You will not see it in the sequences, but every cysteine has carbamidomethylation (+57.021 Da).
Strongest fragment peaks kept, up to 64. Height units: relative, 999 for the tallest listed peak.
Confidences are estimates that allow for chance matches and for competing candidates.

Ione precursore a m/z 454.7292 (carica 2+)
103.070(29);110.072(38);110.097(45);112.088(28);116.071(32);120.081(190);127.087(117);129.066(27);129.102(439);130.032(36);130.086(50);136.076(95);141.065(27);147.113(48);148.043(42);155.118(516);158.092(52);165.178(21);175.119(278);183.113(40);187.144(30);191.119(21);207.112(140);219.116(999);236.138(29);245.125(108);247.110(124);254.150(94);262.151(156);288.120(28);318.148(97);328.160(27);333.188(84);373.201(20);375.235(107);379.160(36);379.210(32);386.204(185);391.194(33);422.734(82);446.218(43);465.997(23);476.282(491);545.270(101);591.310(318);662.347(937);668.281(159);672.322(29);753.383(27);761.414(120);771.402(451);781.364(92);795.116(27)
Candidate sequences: {"M[Oxidation]VADTISR": "99%"}
Theoretical neutral mass: 907.4433 Da
Precursor mass error: +0.6 ppm
Species: Homo sapiens
Precursor neutral mass: 907.444 Da
Fragment ions: R-NH3 immonium at 112.09, y1-NH3+ at 158.09, y1+ at 175.12, b2-CH4SO+ at 183.11, a2+ at 219.12, y2-NH3+ at 245.13, b2+ at 247.11, b3-CH4SO+ at 254.15, y2+ at 262.15, int ADT at 288.12, b3+ at 318.15, y3+ at 375.24, precursor-NH3++ at 446.22, y4+ at 476.28, y5+ at 591.31, y6+ at 662.35, y7+ at 761.41

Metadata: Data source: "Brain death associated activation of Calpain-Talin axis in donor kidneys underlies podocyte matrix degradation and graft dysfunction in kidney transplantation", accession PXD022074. The sample analysed here came from Homo sapiens. The sample: run type: fraction series; material: kidney cortex biopsy, pooled; fraction: gel slice 08. enzyme=trypsin. The mass spectrometer used for acquisition was Q Exactive HF.